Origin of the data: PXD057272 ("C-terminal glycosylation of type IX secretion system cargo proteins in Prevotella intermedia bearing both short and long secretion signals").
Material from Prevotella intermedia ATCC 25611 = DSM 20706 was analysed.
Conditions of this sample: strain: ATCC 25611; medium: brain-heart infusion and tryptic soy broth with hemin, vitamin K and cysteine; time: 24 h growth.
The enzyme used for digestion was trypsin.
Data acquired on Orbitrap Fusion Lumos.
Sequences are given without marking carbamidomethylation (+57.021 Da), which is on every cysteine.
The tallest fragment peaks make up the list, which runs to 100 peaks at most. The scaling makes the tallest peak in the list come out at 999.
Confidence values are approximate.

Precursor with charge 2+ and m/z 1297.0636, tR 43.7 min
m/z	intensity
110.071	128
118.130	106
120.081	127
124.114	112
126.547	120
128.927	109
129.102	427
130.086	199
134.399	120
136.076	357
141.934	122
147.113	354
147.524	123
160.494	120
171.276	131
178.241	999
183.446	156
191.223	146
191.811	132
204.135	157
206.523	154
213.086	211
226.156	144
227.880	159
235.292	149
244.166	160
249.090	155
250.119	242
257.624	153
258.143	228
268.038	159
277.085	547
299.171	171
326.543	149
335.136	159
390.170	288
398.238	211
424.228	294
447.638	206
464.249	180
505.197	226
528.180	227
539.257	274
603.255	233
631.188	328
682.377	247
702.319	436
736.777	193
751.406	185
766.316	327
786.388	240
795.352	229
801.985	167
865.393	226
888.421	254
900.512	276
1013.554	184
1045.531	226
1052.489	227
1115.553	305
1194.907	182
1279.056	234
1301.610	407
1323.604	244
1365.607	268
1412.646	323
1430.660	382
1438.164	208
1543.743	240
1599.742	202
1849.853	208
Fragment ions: y1 (147.113), y2 (204.135), y5 (603.255), y6 (766.316), y7 (865.393), y12 (1365.607), b2 (277.085), b3 (390.170), b4 (505.197), y1-H2O (129.102), y1-NH3 (130.086), y4-CH4SO (424.228), y5-CH4SO (539.257), y6-CH4SO (702.319), y8-CH4SO (888.421), y10-CH4SO (1115.553), y12-CH4SO (1301.610), y13-CH4SO (1430.660), y14-CH4SO (1543.743), b2-CH4SO (213.086), a2 (249.090), GYN internal (335.136), immonium H (110.071), immonium F (120.081), immonium Y (136.076)
Assignment: M[+15.9949]ELDGYNFIEGENLSVYDHM[+15.9949]GK
Reliability: high
Formula: C112H165N27O40S2
Mass error: -0.9 ppm
Protein match: Elongation factor Ts (tsf, A0A0S3UL75)
Protein positions: 136-157
Species: Prevotella intermedia
Precursor neutral mass: 2592.113 Da